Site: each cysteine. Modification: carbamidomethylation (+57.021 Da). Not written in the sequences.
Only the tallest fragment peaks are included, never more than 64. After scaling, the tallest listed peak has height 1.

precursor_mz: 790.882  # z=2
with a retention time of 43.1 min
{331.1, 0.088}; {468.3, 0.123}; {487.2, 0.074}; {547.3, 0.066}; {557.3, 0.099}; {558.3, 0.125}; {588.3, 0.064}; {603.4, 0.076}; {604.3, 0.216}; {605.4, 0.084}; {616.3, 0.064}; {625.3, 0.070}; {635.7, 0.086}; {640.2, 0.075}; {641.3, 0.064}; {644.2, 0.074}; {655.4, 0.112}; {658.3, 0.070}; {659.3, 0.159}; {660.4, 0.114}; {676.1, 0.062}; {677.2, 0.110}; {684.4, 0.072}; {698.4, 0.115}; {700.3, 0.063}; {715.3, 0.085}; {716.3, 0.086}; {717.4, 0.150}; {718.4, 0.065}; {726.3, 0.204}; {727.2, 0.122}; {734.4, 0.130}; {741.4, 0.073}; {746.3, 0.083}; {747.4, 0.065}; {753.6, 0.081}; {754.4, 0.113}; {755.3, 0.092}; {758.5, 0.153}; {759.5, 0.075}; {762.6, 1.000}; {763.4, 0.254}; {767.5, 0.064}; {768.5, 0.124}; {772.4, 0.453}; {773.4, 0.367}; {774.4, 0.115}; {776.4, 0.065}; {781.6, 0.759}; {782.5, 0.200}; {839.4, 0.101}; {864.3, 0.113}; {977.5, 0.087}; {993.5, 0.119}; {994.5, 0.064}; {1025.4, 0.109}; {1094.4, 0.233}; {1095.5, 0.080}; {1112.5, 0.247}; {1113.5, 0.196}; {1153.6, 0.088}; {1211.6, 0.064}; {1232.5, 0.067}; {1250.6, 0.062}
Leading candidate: MQNLTEFIGSEPSK 0.99
PTMs: none
Bond coverage: 5 of 13
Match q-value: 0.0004
Neutral mass: 1579.749 Da
Cleavage: one end was not made by the enzyme
Peaks accounted for: {"331.1": "y3", "547.3": "y5", "604.3": "y6", "993.5": "y9", "1094.4": "y10", "487.2": "b4", "588.3": "b5", "977.5": "b8", "1250.6": "b11", "1232.5": "b11-H2O", "717.4": "y7 or b6", "864.3": "b7 or y8", "781.6": "parent-H2O(2+)", "605.4": "y6 13C", "994.5": "y9 13C", "1095.5": "y10 13C"}

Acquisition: The sample: run type: standard; material: synthetic tryptic peptide pool. The spectra come from Orbitrap Fusion ETD, and fragmentation was by CID. Fragment tolerance: 0.5 m/z. Source: synthetic peptides.